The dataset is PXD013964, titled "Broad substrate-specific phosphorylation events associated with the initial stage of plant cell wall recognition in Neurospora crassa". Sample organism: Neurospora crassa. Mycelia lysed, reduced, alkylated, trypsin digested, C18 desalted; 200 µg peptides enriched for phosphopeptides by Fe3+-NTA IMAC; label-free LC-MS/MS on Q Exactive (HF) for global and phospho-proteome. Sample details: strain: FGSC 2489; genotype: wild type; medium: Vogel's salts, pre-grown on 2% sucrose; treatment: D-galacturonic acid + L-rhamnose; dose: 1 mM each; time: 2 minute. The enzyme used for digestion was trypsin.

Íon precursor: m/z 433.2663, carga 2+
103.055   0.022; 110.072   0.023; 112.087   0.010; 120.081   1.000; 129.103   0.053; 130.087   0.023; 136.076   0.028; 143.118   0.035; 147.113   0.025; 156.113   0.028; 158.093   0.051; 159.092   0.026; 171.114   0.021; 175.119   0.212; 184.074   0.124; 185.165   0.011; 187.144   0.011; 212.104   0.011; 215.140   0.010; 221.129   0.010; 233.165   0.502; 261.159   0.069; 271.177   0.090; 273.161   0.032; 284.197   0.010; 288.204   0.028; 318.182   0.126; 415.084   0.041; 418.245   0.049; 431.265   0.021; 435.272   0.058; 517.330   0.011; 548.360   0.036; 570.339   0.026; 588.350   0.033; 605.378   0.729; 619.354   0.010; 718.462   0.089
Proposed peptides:
#1 FIGLFLR [0.99]
Mods: none
Molecular formula: C44H68N10O8
Theoretical neutral mass: 864.5222 Da
Precursor error: -4.7 ppm
Matched intensity: 86%
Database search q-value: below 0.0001
From protein: Nuclear condensin complex subunit 3 (NCU06216, Q7SBA7)
Residues: 111-117
Residues whose order the peaks leave open: none
Explained peaks: 112.087 -> imm(R-NH3); 120.081 -> imm(F); 143.118 -> int. IG-CO; 158.093 -> y1-NH3; 171.114 -> int. IG; 175.119 -> y1; 233.165 -> a2; 261.159 -> b2; 271.177 -> y2-NH3; 284.197 -> int. IGL; 288.204 -> y2; 318.182 -> b3; 418.245 -> y3-NH3; 431.265 -> b4; 435.272 -> y3; 548.360 -> y4; 588.350 -> y5-NH3; 605.378 -> y5; 718.462 -> y6